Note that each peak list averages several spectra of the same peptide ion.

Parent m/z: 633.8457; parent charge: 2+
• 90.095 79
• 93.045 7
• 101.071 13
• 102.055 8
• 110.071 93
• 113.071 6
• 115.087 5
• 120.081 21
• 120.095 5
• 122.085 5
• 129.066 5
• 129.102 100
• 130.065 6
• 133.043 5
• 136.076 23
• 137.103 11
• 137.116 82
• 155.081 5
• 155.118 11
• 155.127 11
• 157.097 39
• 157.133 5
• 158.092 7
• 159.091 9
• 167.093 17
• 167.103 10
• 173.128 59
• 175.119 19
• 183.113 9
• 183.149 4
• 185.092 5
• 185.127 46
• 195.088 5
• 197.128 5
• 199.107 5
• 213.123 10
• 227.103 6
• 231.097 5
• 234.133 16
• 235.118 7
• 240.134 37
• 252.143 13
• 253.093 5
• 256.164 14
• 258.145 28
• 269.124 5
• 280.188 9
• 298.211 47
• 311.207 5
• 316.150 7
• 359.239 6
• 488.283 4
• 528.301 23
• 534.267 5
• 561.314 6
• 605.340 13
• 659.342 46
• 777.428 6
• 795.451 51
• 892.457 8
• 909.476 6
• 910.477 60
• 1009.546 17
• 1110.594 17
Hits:
- GVTVDK[Label:13C(6)15N(2)]MTELR[Label:13C(6)15N(4)]: secure
Modified residues: a heavy SILAC label on K6 and a heavy SILAC label on R11
Elemental formula: C40[13C]12H93N9[15N]6O18S
Theoretical neutral mass: 1265.6768 Da
Share of listed intensity explained: 46%
Cleavages seen: 9 of 10
Source protein: Large ribosomal subunit protein uL10 (rplJ, P0A7J3)
Taxon: Escherichia coli
Stretches of unproven order: T8-E9
Marked peaks: 129.102 -> a2; 910.477 -> y7; 795.451 -> y6; 298.211 -> y2; 185.127 -> y1; 659.342 -> y5; 157.097 -> b2; 240.134 -> b3-H2O; 258.145 -> b3; 528.301 -> y4; 1009.546 -> y8; 1110.594 -> y9; 605.340 -> y10++; 252.143 -> int(DK[Label:13C(6)15N(2)]); 102.055 -> E immonium; 316.150 -> int(TVD); 231.097 -> int(TE)

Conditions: Taxonomy: Escherichia coli. Fragmentation | HCD.